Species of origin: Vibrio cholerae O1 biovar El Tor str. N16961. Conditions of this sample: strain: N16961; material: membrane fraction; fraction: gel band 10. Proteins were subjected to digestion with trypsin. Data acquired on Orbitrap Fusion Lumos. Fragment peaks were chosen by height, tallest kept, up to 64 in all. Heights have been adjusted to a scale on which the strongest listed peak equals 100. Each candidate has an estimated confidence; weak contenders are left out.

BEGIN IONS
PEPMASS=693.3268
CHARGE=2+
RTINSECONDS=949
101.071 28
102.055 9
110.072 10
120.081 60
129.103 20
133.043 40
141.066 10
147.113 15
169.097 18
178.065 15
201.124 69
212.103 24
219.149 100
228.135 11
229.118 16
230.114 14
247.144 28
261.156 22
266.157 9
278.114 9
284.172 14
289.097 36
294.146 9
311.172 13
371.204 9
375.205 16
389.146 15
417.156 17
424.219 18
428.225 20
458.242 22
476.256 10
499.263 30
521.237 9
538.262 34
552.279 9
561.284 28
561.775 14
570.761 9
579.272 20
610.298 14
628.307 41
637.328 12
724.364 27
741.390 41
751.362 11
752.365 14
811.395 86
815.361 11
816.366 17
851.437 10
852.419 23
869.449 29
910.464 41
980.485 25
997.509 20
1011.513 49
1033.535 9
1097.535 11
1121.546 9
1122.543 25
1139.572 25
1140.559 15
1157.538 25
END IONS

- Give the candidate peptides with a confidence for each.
  * DIC[+57.0215]QQIEAGSHK (very strong, 99%)

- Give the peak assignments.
  147.113: y1 +K; 284.172: y2 +H; 371.204: y3 +S; 428.225: y4 +G; 499.263: y5 +A; 628.307: y6 +E; 741.390: y7 +I; 869.449: y8 +Q; 997.509: y9 +Q; 1157.538: y10 +C[+57.0215]; 579.272: y10 2+; 229.118: b2 +DI; 389.146: b3 +C[+57.0215]; 129.103: y1-H2O; 610.298: y6-H2O; 724.364: y7-NH3; 851.437: y8-H2O; 852.419: y8-NH3; 980.485: y9-NH3; 570.761: y10-NH3 2+; 201.124: a2; 417.156: internal C[+57.0215]QQ; 101.071: imm(Q); 102.055: imm(E); 110.072: imm(H); 133.043: imm(C(cam))
Probably co-isolated: FVQTVSSVNYNK/2 at m/z 693.36, with 247.144: b2; 261.156: y2; 375.205: b3; 424.219: y3; 538.262: y4; 637.328: y5; 811.395: y7; 910.464: y8; 1011.513: y9; 1139.572: y10